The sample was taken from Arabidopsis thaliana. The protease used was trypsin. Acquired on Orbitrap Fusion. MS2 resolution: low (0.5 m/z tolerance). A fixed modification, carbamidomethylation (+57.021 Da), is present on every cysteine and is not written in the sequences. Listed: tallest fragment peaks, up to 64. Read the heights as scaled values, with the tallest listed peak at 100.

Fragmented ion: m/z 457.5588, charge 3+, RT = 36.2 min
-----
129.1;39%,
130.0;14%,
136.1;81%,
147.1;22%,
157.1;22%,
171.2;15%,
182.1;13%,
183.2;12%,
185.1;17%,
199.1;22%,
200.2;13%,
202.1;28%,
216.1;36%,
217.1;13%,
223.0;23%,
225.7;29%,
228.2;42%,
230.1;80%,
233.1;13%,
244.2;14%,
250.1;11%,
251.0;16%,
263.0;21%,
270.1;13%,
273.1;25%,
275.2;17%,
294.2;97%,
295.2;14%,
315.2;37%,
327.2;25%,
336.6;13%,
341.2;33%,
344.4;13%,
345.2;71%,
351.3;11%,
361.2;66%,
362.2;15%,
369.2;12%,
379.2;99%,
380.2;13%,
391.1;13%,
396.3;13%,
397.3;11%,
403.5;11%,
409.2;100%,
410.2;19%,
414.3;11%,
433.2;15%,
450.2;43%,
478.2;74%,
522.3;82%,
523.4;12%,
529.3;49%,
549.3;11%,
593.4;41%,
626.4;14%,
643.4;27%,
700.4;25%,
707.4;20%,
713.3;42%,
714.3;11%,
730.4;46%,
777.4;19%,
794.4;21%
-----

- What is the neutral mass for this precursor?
  1369.655 Da, the result of (m/z minus 1.00728) times 3.

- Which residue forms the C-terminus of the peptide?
  Lysine (K).

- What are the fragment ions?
  y1	147.1
y2	294.2
y3	409.2
y4	522.3
y5	593.4
y6	707.4
y7	794.4
b3	379.2
b4	478.2
y1-H2O	129.1
b2-H2O	233.1
b3-H2O	361.2
immonium Y	136.1
b3 M+1	380.2
y3 M+1	410.2
y4 M+1	523.4

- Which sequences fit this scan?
  YSQVVSNALDM(+15.99)K
Probability correct: 99%

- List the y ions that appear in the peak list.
  y1, y2, y3, y4, y5, y6 and y7.

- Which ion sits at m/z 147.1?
  The peak at m/z 147.1 belongs to y1, i.e. the last residue (K), charge 1+.